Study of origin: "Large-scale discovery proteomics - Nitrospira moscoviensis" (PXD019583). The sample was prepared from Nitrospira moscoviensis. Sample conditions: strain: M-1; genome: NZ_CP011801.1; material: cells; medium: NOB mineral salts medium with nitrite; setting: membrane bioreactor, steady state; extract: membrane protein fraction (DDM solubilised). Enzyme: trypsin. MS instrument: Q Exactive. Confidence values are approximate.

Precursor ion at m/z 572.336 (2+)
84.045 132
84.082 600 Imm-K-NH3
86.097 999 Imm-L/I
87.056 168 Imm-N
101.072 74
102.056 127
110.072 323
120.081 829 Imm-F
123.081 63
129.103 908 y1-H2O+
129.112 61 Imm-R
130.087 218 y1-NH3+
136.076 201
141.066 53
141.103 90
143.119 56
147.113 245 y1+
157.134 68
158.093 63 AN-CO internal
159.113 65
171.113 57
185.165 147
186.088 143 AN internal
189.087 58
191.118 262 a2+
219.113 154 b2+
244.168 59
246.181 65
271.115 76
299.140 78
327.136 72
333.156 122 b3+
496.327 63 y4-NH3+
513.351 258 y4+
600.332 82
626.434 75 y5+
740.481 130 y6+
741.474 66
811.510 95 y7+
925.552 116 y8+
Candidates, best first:
#1 FANANIPRLK: 99%
PTMs: none
Calculated monoisotopic mass: 1142.6560 Da
Explained intensity: 73%
Bonds covered: 6 of 9
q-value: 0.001
Neutral mass: 1142.657 Da